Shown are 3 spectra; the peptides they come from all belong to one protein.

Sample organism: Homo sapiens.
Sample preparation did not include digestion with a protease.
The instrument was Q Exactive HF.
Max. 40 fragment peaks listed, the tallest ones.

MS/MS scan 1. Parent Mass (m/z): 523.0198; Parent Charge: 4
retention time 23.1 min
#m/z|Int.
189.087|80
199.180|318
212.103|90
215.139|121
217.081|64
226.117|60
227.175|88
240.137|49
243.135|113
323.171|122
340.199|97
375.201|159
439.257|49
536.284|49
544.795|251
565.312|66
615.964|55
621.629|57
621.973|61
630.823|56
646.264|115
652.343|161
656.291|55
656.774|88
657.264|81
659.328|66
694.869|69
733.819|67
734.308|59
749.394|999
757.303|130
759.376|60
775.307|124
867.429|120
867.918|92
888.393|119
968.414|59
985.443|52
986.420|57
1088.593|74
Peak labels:
| m/z | ion |
|---|---|
| 565.31 | y5 |
| 652.34 | y6 |
| 749.39 | y7 |
| 375.20 | y7^2+ |
| 1088.59 | y10 |
| 544.80 | y10^2+ |
| 630.82 | y12^2+ |
| 694.87 | y13^2+ |
| 867.43 | y16^2+ |
| 621.63 | y17^3+ |
| 659.33 | y18^3+ |
| 227.18 | b2 |
| 536.28 | y10-NH3^2+ |
| 199.18 | a2 |
| 189.09 | int ES-CO |
| 212.10 | int PN |
| 215.14 | int LE-CO |
| 217.08 | int ES |
| 243.14 | int LE |
| 340.20 | int PNK |
Proposed peptide: ILESEEKGDPNKPSGFRSV
Conf.: firm, 99%

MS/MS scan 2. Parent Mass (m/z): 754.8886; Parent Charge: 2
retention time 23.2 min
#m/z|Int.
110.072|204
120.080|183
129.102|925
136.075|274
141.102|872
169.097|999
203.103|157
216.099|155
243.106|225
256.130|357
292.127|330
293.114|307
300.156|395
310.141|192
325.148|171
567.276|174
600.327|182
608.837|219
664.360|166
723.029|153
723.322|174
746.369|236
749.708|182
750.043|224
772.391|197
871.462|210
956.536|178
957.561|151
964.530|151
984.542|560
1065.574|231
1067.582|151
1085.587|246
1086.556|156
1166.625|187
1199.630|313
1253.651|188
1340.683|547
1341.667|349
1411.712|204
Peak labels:
| m/z | ion |
|---|---|
| 310.14 | y2 |
| 964.53 | y8 |
| 1065.57 | y9 |
| 1166.63 | y10 |
| 1253.65 | y11 |
| 1340.68 | y12 |
| 1411.71 | y13 |
| 169.10 | b2 |
| 256.13 | b3 |
| 772.39 | b8 |
| 871.46 | b9 |
| 984.54 | b10 |
| 1085.59 | b11 |
| 1199.63 | b12 |
| 600.33 | b12^2+ |
| 664.36 | b13^2+ |
| 292.13 | y2-H2O |
| 293.11 | y2-NH3 |
| 325.15 | b4-H2O |
| 1067.58 | b11-H2O |
| 141.10 | a2 |
| 746.37 | prec-NH3^2+ |
| 203.10 | int TT |
| 216.10 | int TN |
| 136.08 | imm Y |
Proposed peptide: PASSTTARVITNQY
Conf.: firm, 99%

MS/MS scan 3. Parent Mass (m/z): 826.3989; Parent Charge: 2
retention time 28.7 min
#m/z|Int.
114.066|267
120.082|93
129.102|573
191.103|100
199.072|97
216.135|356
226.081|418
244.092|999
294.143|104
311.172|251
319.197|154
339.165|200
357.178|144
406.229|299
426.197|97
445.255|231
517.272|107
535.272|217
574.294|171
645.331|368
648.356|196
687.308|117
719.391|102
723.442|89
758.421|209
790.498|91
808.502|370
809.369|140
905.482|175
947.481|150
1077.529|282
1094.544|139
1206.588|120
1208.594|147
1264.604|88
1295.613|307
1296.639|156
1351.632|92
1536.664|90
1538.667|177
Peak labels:
| m/z | ion |
|---|---|
| 191.10 | y2 |
| 319.20 | y3 |
| 406.23 | y4 |
| 535.27 | y5 |
| 648.36 | y6 |
| 719.39 | y7 |
| 947.48 | y9 |
| 1094.54 | y10 |
| 1208.59 | y11 |
| 1295.61 | y12 |
| 244.09 | b2 |
| 357.18 | b3 |
| 1077.53 | y10-NH3 |
| 226.08 | b2-H2O |
| 339.17 | b3-H2O |
| 426.20 | b4-H2O |
| 687.31 | b6-H2O |
| 216.14 | int SK |
| 120.08 | imm F |
Proposed peptide: ENISNFNNALESKTA
Conf.: firm, 99%

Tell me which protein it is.
PDZ and LIM domain protein 1 (PDLIM1, O00151).

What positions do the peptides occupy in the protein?
PASSTTARVITNQY (131-144), ENISNFNNALESKTA (154-168), ILESEEKGDPNKPSGFRSV (222-240).

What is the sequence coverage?
They cover 15% of the protein, 48 of its 329 residues.